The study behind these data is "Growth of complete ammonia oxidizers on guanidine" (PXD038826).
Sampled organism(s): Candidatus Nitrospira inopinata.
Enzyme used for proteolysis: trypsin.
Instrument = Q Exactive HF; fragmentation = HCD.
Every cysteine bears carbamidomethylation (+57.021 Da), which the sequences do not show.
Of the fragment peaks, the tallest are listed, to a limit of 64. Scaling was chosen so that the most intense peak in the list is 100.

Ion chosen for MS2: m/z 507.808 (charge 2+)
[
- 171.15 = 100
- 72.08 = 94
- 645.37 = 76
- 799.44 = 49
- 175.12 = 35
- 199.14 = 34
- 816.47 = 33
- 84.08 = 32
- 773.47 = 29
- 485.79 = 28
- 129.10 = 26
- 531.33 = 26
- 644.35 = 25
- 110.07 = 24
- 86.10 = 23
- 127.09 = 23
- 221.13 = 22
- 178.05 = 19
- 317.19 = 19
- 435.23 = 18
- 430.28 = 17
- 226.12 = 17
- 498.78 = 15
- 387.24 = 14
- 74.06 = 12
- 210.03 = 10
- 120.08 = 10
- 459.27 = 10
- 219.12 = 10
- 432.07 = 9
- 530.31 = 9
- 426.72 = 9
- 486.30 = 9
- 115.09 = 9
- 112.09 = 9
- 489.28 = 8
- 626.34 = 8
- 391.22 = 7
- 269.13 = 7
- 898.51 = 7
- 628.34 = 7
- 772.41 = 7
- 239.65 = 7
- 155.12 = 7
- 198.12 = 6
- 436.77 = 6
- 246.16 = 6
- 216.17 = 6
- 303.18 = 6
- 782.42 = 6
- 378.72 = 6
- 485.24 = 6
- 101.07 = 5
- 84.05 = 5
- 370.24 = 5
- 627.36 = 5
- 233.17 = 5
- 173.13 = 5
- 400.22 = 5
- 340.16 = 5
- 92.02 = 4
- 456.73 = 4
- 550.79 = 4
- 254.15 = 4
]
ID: VVK[+43.0058]NTLAAR - 70%; or [+43.0058]-VVKNTLAAR - 20%
Source protein: Multifunctional fusion protein (rplJL, A0A0S4KU30)
Protein positions: 52-60
Organism: Candidatus Nitrospira
Precursor neutral mass: 1013.601 Da
Peaks accounted for for the leading candidate: 171.15 a2, 72.08 imm(V), 645.37 y6, 799.44 y7-17, 175.12 y1, 199.14 b2, 816.47 y7, 531.33 y5, 86.10 imm(L/I), 317.19 y3, 430.28 y4, 74.06 imm(T), 112.09 imm(R-17), 898.51 y8-17, 628.34 y6-17, 246.16 y2, 370.24 b3, 627.36 y6-18, 400.22 y7-17^2